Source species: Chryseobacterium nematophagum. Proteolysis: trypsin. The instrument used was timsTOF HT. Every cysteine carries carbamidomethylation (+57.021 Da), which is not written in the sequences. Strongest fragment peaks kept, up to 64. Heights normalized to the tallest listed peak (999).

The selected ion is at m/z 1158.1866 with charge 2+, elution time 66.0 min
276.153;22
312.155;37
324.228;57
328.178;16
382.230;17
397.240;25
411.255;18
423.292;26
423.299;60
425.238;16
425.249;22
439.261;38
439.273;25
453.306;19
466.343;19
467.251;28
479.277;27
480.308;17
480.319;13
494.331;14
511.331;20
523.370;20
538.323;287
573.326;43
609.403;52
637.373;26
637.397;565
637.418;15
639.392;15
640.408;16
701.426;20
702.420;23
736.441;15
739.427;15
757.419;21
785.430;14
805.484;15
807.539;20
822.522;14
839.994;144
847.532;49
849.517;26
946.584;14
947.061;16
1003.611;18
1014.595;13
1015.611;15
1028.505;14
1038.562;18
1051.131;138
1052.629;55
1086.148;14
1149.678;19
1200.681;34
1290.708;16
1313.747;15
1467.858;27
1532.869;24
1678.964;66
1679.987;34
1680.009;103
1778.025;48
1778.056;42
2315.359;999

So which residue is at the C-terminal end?
That is lysine (K).

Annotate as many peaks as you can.
276.153: y2
312.155: b3
324.228: PLL internal
423.299: PLLV internal
425.238: b4
480.319: PIGVL internal
538.323: b5
573.326: y5
637.397: b6
701.426: y6
839.994: y16^2
847.532: b8
1003.611: b10
1014.595: y9
1051.131: y20^2
1149.678: prec-NH3^2
1678.964: y16
1778.056: y17
2315.359: prec

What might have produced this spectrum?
{"VDPLLVPIGVLNAAIEKPISEK": "secure"}